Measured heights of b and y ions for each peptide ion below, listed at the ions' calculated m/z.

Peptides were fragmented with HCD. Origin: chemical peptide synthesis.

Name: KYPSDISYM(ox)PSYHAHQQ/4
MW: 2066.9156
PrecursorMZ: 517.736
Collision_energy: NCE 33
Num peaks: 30
147.076 31 y1
195.113 1 b3++
275.135 14 y2
292.166 21 b2
310.649 2 y5++
352.684 1 b6++
372.163 2 y9+++
389.218 2 b3
392.180 2 y6++
396.200 6 b7++
412.194 19 y3
426.517 5 y10+++
435.696 5 y7++
455.528 1 y11+++
476.250 3 b4
483.231 13 y4
484.223 68 y8++
557.740 37 y9++
591.277 100 b5
620.290 12 y5
639.272 9 y10++
682.788 19 y11++
704.361 13 b6
783.353 6 y6
791.393 5 b7
840.360 2 y14++
870.385 6 y7
954.457 1 b8
967.438 49 y8
1114.474 2 y9

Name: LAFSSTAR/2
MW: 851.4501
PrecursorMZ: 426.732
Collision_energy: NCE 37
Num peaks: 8
175.119 32 y1
185.128 30 b2
246.156 6 y2
347.204 10 y3
434.236 33 y4
521.268 82 y5
668.336 100 y6
739.373 56 y7

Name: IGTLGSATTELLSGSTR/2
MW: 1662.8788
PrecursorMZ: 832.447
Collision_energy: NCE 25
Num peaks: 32
171.113 5 b2
175.119 4 y1
272.160 36 b3
276.167 4 y2
363.199 5 y3
385.245 10 b4
420.220 23 y4
442.266 7 b5
507.252 52 y5
529.298 5 b6
600.335 10 b7
620.336 32 y6
640.328 2 y13++
696.870 19 y14++
701.383 5 b8
733.420 27 y7
747.394 13 y15++
775.905 9 y16++
802.430 3 b9
862.463 26 y8
931.473 6 b10
963.511 43 y9
1044.557 8 b11
1064.558 76 y10
1135.595 43 y11
1157.641 7 b12
1222.627 42 y12
1244.673 2 b13
1279.649 100 y13
1392.733 9 y14
1493.781 2 y15
1550.802 2 y16

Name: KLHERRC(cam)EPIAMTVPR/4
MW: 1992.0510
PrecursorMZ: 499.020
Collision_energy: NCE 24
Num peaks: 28
127.087 2 b3+++
136.589 3 y2++
175.119 8 y1
186.124 4 y3++
236.648 7 y4++
242.186 2 b2
272.172 52 y2
302.168 14 y5++
337.686 3 y6++
370.526 5 b8+++
371.240 24 y3
402.877 9 b9+++
440.572 38 b10+++
464.251 57 b11+++
472.288 97 y4
490.764 25 b7++
507.931 16 b12+++
541.613 12 b13+++
555.285 3 b8++
584.631 8 y14+++
603.328 37 y5
603.812 9 b9++
622.326 14 y15+++
660.354 36 b10++
674.365 21 y6
695.872 100 b11++
761.393 26 b12++
811.916 12 b13++

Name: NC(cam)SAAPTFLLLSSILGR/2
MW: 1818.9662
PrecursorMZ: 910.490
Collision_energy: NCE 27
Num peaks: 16
175.119 4 y1
275.081 16 b2
345.224 4 y3
362.113 4 b3
433.150 9 b4
504.187 18 b5
632.373 6 y6
658.900 5 y12++
745.457 7 y7
858.541 10 y8
971.625 8 y9
1118.693 3 y10
1316.794 100 y12
1387.831 19 y13
1458.868 11 y14
1545.900 17 y15

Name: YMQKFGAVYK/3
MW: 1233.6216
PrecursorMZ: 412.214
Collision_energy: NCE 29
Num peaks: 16
147.113 62 y1
276.136 15 b4++
295.111 8 b2
310.176 85 y2
406.737 15 y7++
409.245 19 y3
423.170 4 b3
470.766 8 y8++
480.282 15 y4
536.286 42 y9++
537.303 65 y5
684.372 100 y6
812.466 65 y7
826.392 8 b7
925.460 4 b8
940.525 8 y8